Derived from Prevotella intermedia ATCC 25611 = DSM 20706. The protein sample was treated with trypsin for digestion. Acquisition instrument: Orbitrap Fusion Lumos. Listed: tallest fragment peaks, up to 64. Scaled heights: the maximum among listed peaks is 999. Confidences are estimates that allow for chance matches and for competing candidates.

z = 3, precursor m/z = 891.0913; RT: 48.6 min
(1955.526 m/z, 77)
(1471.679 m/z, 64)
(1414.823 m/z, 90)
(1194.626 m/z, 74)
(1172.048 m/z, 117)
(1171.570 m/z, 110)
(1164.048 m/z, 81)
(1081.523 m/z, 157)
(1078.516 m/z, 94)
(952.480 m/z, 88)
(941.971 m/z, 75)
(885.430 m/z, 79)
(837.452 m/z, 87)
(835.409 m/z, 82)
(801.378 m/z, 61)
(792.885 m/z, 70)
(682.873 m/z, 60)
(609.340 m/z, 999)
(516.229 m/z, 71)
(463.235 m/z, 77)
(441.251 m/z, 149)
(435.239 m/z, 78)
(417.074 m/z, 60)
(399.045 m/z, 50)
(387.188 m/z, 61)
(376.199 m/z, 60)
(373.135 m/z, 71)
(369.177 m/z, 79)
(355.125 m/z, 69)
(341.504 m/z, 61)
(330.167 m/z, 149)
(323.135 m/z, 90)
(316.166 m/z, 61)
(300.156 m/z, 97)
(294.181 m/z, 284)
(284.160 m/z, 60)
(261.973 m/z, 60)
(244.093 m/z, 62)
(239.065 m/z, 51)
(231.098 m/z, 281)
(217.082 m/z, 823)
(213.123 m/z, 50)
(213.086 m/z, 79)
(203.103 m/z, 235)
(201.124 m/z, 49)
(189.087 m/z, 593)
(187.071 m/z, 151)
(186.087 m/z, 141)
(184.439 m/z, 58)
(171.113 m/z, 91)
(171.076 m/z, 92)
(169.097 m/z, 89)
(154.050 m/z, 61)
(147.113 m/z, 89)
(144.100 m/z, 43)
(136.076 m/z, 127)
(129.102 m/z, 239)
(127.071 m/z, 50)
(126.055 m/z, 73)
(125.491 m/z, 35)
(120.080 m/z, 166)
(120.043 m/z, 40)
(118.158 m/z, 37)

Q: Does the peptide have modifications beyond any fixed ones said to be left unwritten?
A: Yes. The peptide carries the following: oxidation on M14.

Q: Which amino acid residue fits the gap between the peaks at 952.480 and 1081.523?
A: The match is glutamate (E): gap 129.043, residue mass 129.043.

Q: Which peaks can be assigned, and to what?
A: 120.080 immonium F | 129.102 y1-H2O | 147.113 y1 | 169.097 int. PA | 171.113 int. LG | 186.087 int. AN | 187.071 int. GE | 189.087 a2 | 201.124 int. VT | 217.082 b2 | 244.093 int. GEG | 294.181 y2 | 300.156 int. ELG | 316.166 int. PAF | 330.167 b3 | 369.177 b4-H2O | 373.135 int. GEGE | 387.188 b4 | 441.251 y3 | 463.235 int. PAFF | 516.229 b5 | 609.340 y5 | 792.885 y13^2 | 837.452 y7 | 952.480 y8 | 1078.516 y19^2 | 1081.523 y9 | 1471.679 y12

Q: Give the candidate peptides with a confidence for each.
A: SELGEGEANVTLDM(ox)KEDEVPAFFK
Assignment confidence: very likely, 90%

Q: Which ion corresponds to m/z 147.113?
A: The signal at m/z 147.113 corresponds to y1, namely the last residue (K), charge 1+.

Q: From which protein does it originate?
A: Uncharacterized protein (CTI16_00195, A0AAJ3RGZ3), residues 280 to 303; it is shared, with other genes numbering 4.